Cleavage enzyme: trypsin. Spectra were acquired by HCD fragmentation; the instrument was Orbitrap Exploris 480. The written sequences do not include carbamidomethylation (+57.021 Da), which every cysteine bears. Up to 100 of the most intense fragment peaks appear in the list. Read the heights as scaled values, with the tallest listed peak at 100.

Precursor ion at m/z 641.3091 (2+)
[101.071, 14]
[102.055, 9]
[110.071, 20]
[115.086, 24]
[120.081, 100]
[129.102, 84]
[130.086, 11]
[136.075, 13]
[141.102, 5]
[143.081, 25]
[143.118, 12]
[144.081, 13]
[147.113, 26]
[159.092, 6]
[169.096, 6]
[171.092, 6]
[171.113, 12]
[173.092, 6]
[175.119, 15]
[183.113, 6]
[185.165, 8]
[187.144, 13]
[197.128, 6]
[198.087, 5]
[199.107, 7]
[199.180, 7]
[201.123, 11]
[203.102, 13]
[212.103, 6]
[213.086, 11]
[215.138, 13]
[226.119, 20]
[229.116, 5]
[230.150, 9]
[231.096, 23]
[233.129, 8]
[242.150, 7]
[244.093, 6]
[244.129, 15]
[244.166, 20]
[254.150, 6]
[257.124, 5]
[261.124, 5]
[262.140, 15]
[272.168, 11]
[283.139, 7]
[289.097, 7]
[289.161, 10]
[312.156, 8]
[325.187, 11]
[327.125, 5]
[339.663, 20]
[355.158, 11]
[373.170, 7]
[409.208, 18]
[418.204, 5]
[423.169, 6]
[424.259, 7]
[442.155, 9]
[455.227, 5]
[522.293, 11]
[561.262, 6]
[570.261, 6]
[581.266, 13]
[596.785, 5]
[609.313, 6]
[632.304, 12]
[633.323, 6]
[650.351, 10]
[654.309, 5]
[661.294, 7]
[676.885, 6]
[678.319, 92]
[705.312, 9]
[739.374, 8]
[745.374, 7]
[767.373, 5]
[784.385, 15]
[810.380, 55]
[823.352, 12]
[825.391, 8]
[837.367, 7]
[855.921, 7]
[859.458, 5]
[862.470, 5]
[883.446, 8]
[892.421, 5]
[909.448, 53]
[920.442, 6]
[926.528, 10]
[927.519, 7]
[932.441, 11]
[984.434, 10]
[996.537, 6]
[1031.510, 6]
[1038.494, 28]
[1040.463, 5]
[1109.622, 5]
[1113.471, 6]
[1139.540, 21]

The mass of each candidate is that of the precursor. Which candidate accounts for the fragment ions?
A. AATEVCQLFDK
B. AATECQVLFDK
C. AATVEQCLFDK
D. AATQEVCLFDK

Selected: A, AATEVCQLFDK. Ion types: b and y; matched: 13 for A, 11 for B, 9 for C and 8 for D.

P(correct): 0.99
Peaks accounted for: 147.113 = y1+, 262.140 = y2+, 409.208 = y3+, 522.293 = y4+, 650.351 = y5+, 810.380 = y6+, 909.448 = y7+, 455.227 = y7++, 1038.494 = y8+, 1139.540 = y9+, 143.081 = b2+, 244.129 = b3+, 373.170 = b4+, 129.102 = y1-H2O+, 130.086 = y1-NH3+, 633.323 = y5-NH3+, 892.421 = y7-NH3+, 561.262 = y9-H2O++, 596.785 = y10-H2O++, 226.119 = b3-H2O+, 355.158 = b4-H2O+, 115.086 = a2+, 632.304 = precursor-H2O++, 101.071 = imm(Q), 102.055 = imm(E), 120.081 = imm(F)